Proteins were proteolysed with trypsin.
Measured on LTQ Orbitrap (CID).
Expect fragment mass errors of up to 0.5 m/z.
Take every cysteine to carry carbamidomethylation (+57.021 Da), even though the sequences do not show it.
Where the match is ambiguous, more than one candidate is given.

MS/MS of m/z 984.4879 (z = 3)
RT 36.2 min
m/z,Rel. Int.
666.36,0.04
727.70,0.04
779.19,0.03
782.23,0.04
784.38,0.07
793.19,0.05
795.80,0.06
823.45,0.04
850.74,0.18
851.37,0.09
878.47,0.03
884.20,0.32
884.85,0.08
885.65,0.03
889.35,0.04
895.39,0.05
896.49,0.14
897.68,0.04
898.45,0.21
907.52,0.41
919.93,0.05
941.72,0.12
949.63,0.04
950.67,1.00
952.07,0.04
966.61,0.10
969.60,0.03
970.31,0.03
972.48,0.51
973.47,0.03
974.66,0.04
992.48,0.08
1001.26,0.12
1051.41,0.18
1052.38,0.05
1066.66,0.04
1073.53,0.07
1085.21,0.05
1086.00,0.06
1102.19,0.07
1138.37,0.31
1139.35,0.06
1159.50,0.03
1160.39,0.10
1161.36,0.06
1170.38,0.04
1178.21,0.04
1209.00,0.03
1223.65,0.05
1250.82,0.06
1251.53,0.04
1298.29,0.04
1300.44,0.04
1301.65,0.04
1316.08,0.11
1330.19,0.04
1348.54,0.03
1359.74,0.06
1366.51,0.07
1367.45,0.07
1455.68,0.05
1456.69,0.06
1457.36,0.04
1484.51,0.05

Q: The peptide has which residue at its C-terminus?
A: Lysine [K].

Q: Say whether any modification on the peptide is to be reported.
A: No, nothing to report.

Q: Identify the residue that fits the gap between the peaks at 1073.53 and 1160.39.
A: The peaks are 86.86 apart, matching serine (S) with residue mass 87.03.

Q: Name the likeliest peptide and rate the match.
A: FGDSVTTDHISPAGSIDISTPAGQYLSSK
Posterior probability: 99%

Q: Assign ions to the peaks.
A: b19++ or y9 = 950.67 | b18++ = 907.52 | y11 = 1138.37 | b18-H2O++ = 898.45 | b17++ = 850.74 | y10 = 1051.41 | y18++ = 896.49 | b20++ = 1001.26 | b19-H2O++ = 941.72 | b26++ = 1316.08 | b11 = 1160.39 | y13 = 1366.51 | b10 = 1073.53 | b11 iso1 = 1161.36 | y11 iso1 = 1139.35 | y24++ = 1223.65 | y10 iso1 = 1052.38 | y12 = 1251.53 | y7 = 782.23 | y13-H2O = 1348.54

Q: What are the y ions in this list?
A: y7, y10, y11, y12, y13, y18 and y24.

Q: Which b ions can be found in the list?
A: b10, b11, b17, b18, b20 and b26.

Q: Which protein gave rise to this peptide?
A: Aconitate hydratase (C8U37_101223, A0A2T5IRD3), residues 677 to 705.

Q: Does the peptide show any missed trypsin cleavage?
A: None.